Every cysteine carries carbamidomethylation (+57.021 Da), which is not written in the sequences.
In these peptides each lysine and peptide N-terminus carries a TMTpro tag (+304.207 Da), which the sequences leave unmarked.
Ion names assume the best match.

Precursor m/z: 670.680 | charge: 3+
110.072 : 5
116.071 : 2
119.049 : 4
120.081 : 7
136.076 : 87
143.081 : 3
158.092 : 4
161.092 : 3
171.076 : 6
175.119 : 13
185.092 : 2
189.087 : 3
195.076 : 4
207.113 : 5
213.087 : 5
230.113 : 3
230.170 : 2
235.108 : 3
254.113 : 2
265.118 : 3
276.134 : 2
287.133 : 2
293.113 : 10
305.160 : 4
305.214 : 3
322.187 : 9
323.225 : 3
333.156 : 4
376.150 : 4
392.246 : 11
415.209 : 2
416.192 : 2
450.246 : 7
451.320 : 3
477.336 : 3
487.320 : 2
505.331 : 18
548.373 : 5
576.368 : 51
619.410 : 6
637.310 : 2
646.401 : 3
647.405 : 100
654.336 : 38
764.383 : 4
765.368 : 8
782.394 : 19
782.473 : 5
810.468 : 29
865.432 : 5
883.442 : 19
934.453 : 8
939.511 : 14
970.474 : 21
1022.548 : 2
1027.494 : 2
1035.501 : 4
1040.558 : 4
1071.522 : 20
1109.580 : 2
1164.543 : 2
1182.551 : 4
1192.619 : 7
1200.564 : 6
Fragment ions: {"y1+ +R": 175.119, "y2+ +F": 322.187, "y3+ +Q": 450.246, "y5+ +GF": 654.336, "y6+ +Q": 782.394, "y7+ +T": 883.442, "y8+ +S": 970.474, "y9+ +T": 1071.522, "y10+ +E": 1200.564, "b1+ +S": 392.246, "b2+ +I": 505.331, "b3+ +A": 576.368, "b4+ +A": 647.405, "b5+ +Y": 810.468, "b6+ +E": 939.511, "b7+ +T": 1040.558, "y1-NH3+": 158.092, "y2-NH3+": 305.160, "y5-NH3+": 637.310, "y6-NH3+": 765.368, "y7-H2O+": 865.432, "y10-H2O+": 1182.551, "b2-H2O+": 487.320, "b7-H2O+": 1022.548, "b8-H2O+": 1109.580, "a2+": 477.336, "a3+": 548.373, "a4+": 619.410, "a5+": 782.473, "internal AA": 143.081, "internal TS-CO": 161.092, "internal TS-H2O": 171.076, "internal TS": 189.087, "internal AY-CO": 207.113, "internal TQ": 230.113, "internal AY": 235.108, "internal YE-CO": 265.118, "internal FQ": 276.134, "internal TQG": 287.133, "internal YE": 293.113, "internal QGF": 333.156, "imm. F": 120.081, "imm. Y": 136.076, "intact tag": 305.214}
What it could be:
* SIAAYETSTQGFQFR (0.99)
PTMs: only the fixed ones
Elemental formula: C84[13C]7H137N21[15N]2O28
Matched intensity: 89%
Bonds covered: 13 of 14
From protein: Basement membrane-specific heparan sulfate proteoglycan core protein (HSPG2, A0A9F5JAX4)
Observed mass: 2009.018 Da

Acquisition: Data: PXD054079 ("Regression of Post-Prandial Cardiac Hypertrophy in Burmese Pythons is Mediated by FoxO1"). The sample originates from Python bivittatus. Digestion of the proteins employed trypsin. The spectra were recorded on Q Exactive HF-X. Charge deconvolution was applied to those fragments whose charge was readable.